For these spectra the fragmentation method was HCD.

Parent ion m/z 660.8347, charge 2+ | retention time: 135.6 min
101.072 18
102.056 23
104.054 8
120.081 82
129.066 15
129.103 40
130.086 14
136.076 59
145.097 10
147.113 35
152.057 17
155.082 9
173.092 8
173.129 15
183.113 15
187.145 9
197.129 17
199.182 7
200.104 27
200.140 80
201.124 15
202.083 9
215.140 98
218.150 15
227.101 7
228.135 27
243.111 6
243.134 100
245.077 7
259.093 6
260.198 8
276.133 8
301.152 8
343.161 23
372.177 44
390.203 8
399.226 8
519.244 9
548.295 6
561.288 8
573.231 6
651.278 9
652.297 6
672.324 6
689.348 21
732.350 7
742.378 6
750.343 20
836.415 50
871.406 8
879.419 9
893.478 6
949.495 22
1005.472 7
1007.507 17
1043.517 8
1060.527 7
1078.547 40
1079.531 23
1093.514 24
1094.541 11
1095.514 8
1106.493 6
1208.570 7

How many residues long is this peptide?
The peptide is 11 residues long.

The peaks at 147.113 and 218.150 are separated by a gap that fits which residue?
A residue mass of 71.037, that of alanine (A), matches the observed gap of 71.037.

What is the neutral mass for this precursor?
1319.655 Da, obtained as 2 × (m/z − 1.00728).

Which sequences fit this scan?
LEQ[Deamidated]LFQDEVAK
Confidence: secure
Other contenders: none close

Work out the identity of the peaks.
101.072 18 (imm. Q)
102.056 23 (imm. E)
104.054 8 (n/a)
120.081 82 (imm. F)
129.066 15 (n/a)
129.103 40 (y1-H2O)
130.086 14 (y1-NH3)
136.076 59 (n/a)
145.097 10 (n/a)
147.113 35 (y1)
152.057 17 (n/a)
155.082 9 (n/a)
173.092 8 (n/a)
173.129 15 (n/a)
183.113 15 (n/a)
187.145 9 (n/a)
197.129 17 (n/a)
199.182 7 (n/a)
200.104 27 (n/a)
200.140 80 (y2-H2O)
201.124 15 (y2-NH3)
202.083 9 (n/a)
215.140 98 (a2)
218.150 15 (y2)
227.101 7 (n/a)
228.135 27 (n/a)
243.111 6 (n/a)
243.134 100 (b2)
245.077 7 (int DE)
259.093 6 (int EQ[Deamidated])
260.198 8 (n/a)
276.133 8 (int FQ)
301.152 8 (n/a)
343.161 23 (n/a)
372.177 44 (b3)
390.203 8 (int Q[Deamidated]LF)
399.226 8 (n/a)
519.244 9 (int EQ[Deamidated]LF)
548.295 6 (n/a)
561.288 8 (y5)
573.231 6 (n/a)
651.278 9 (n/a)
652.297 6 (n/a)
672.324 6 (y6-NH3)
689.348 21 (y6)
732.350 7 (n/a)
742.378 6 (b6-H2O)
750.343 20 (n/a)
836.415 50 (y7)
871.406 8 (n/a)
879.419 9 (n/a)
893.478 6 (n/a)
949.495 22 (y8)
1005.472 7 (n/a)
1007.507 17 (n/a)
1043.517 8 (n/a)
1060.527 7 (y9-H2O)
1078.547 40 (y9)
1079.531 23 (n/a)
1093.514 24 (n/a)
1094.541 11 (n/a)
1095.514 8 (n/a)
1106.493 6 (n/a)
1208.570 7 (n/a)

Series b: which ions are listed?
b2 and b3.

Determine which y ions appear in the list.
y1, y2, y5, y6, y7, y8 and y9.

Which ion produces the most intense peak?
At m/z 243.134 the ion is b2, which denotes the first 2 residues (LE), charge 1+.